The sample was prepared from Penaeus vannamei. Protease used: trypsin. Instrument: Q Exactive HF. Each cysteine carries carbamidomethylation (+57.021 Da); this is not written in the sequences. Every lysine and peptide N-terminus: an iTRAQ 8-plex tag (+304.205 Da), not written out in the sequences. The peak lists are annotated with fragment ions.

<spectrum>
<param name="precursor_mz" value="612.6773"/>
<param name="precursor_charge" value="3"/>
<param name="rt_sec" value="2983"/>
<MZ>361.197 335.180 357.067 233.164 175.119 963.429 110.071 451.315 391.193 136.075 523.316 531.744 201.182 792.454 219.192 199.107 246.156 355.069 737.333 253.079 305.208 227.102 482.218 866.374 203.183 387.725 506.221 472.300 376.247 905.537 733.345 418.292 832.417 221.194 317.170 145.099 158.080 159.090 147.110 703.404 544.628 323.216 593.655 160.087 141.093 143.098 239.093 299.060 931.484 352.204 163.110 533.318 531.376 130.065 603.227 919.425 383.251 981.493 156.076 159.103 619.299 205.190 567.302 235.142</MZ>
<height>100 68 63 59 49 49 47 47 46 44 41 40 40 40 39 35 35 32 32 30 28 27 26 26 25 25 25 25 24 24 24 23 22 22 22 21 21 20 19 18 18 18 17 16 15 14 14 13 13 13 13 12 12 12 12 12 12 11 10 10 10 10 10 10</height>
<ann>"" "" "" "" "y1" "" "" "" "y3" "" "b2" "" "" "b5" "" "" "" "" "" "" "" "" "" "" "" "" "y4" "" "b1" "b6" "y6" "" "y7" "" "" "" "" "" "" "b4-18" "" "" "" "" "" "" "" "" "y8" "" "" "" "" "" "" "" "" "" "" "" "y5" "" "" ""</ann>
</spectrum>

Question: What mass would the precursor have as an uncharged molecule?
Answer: 1835.010 Da. Working: subtract the proton mass 1.00728 from the m/z, then multiply by 3.

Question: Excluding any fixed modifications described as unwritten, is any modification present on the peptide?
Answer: Yes: deamidation on N11.

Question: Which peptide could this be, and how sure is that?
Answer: AFPTAIVVNLN[+0.9840]SER, probability 99%

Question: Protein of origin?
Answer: RRM domain-containing protein (C7M84_010173, A0A3R7PMP3), residues 168 to 181.

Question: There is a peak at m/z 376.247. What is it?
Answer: The peak at m/z 376.247 comes from b1, that is, the first residue (A), charge 1+.

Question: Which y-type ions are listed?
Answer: y1, y3, y4, y5, y6, y7 and y8.

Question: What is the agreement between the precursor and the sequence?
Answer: The mass error is +0.3 ppm, as the calculated m/z is 612.6771.